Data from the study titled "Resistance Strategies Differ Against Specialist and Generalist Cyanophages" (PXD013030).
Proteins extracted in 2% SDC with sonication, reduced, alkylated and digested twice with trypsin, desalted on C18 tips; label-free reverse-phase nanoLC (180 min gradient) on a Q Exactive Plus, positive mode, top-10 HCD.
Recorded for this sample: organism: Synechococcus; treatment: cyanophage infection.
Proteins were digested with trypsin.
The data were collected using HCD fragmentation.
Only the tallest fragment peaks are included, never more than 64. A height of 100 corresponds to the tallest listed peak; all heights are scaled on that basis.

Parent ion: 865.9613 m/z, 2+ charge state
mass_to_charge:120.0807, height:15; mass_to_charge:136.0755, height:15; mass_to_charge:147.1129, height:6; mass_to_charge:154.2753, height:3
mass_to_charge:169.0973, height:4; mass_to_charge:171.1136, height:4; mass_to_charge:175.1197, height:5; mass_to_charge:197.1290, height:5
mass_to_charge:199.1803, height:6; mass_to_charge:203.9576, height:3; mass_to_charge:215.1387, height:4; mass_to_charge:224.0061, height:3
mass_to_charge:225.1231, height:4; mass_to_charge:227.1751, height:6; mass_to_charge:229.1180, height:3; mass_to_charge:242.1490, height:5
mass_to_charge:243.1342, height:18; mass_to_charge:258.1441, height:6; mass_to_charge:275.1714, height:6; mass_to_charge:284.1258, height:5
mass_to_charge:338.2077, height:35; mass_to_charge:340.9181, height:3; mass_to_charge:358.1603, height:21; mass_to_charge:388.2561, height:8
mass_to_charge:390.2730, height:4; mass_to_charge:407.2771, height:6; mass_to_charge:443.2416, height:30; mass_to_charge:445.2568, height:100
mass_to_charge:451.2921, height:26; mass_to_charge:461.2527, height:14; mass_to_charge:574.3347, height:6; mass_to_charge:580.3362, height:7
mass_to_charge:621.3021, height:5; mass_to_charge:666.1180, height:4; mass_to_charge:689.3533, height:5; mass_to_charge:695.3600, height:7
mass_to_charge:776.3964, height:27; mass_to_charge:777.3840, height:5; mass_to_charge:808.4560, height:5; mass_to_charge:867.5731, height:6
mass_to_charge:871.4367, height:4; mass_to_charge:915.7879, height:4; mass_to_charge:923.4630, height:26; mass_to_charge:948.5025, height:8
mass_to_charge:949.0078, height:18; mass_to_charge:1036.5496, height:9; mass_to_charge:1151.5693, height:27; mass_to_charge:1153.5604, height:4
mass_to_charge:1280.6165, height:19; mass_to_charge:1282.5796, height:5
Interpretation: (pyro)-QILLEDLFSDWLQK - 0.90
Elemental formula: C82H123N17O24
Mass error: +8.9 ppm
Matched intensity: 52%
Bonds covered: 11 of 13
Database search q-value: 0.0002
Precursor neutral mass: 1729.908 Da
Interpreted peaks: 338.2077 [b3]; 776.3964 [y6]; 1151.5693 [y9]; 451.2921 [b4]; 923.4630 [y7]; 358.1603 [internal LED]; 1280.6165 [y10]; 243.1342 [internal LE]; 120.0807 [imm F]; 1036.5496 [y8]; 388.2561 [y3]; 695.3600 [b6]; 580.3362 [b5]; 147.1129 [y1]; 258.1441 [y2-NH3]; 199.1803 [internal IL-CO]; 227.1751 [internal IL]; 574.3347 [y4]; 275.1714 [y2]; 197.1290 [a2]; 242.1490 [internal LQ]; 225.1231 [b2]; 215.1387 [internal LE-CO]; 229.1180 [internal DL]